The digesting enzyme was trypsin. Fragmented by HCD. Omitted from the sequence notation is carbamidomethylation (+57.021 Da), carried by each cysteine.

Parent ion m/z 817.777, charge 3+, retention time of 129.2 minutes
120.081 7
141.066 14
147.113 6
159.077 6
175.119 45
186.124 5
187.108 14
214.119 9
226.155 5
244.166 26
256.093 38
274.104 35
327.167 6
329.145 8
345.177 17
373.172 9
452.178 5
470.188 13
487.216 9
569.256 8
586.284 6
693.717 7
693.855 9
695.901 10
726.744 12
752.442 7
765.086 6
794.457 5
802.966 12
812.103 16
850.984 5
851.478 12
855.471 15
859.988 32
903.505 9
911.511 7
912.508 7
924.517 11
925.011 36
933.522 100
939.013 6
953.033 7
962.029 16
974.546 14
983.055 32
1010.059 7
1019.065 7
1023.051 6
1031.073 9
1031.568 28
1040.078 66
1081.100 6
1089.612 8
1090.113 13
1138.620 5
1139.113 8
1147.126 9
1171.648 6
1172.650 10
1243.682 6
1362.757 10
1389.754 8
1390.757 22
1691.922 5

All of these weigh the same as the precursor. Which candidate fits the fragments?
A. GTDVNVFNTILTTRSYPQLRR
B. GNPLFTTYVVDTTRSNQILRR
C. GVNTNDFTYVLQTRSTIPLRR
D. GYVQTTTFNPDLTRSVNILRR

A - GTDVNVFNTILTTRSYPQLRR.

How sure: 0.99
Labelled peaks: 120.081 -> F immonium; 141.066 -> b2-H2O; 159.077 -> b2; 175.119 -> y1; 186.124 -> internal-VN-CO; 214.119 -> internal-VN; 256.093 -> b3-H2O; 274.104 -> b3; 329.145 -> internal-DVN; 345.177 -> a4; 373.172 -> b4; 470.188 -> b5-NH3; 487.216 -> b5; 569.256 -> b6-NH3; 586.284 -> b6; 695.901 -> y11 2+; 726.744 -> y18 3+; 752.442 -> y12 2+; 765.086 -> y19 3+; 794.457 -> y13-NH3 2+; 802.966 -> y13 2+; 812.103 -> precursor-NH3 3+; 850.984 -> y14-H2O 2+; 851.478 -> y14-NH3 2+; 859.988 -> y14 2+; 924.517 -> y15-H2O 2+; 925.011 -> y15-NH3 2+; 933.522 -> y15 2+; 974.546 -> y16-NH3 2+; 983.055 -> y16 2+; 1031.073 -> y17-H2O 2+; 1031.568 -> y17-NH3 2+; 1040.078 -> y17 2+; 1081.100 -> y18-NH3 2+; 1089.612 -> y18 2+; 1090.113 -> y18 2+ isotope; 1138.620 -> y19-NH3 2+; 1139.113 -> b20 2+; 1147.126 -> y19 2+